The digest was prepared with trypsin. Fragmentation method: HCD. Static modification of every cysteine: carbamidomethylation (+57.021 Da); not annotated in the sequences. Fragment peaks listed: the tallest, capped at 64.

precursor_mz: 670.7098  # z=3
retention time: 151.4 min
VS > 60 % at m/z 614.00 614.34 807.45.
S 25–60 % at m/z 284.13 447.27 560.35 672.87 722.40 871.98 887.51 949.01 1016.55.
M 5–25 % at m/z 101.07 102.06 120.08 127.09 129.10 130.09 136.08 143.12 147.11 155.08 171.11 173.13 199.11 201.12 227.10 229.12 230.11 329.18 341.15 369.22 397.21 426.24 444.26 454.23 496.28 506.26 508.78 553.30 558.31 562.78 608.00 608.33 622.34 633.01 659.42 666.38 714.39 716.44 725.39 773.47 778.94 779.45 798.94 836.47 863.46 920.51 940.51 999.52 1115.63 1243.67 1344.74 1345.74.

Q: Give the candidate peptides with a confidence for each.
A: IGPEGLVTQVENGGVLGSRK
Confidence in the match: 0.99

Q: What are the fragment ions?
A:
mz,ion
147.11,y1
447.27,y4
560.35,y5
659.42,y6
716.44,y7
773.47,y8
887.51,y9
444.26,y9++
1016.55,y10
508.78,y10++
1115.63,y11
558.31,y11++
622.34,y12++
1344.74,y13
672.87,y13++
722.40,y14++
778.94,y15++
807.45,y16++
871.98,y17++
920.51,y18++
614.00,y18+++
949.01,y19++
633.01,y19+++
171.11,b2
397.21,b4
454.23,b5
666.38,b7
129.10,y1-H2O
130.09,y1-NH3
999.52,y10-NH3
798.94,y16-NH3++
863.46,y17-NH3++
940.51,y19-NH3++
143.12,a2
369.22,a4
426.24,a5
127.09,int(GP-CO)
155.08,int(GP)
173.13,int(VT-CO)
199.11,int(PE-CO)
201.12,int(VT)
227.10,int(PE)
229.12,int(VE)
230.11,int(TQ)
284.13,int(GPE)
329.18,int(VTQ)
341.15,int(GPEG)
496.28,int(PEGLV)
101.07,Q immonium
102.06,E immonium
614.34,y18+++ 13C
779.45,y15++ 13C
1345.74,y13 13C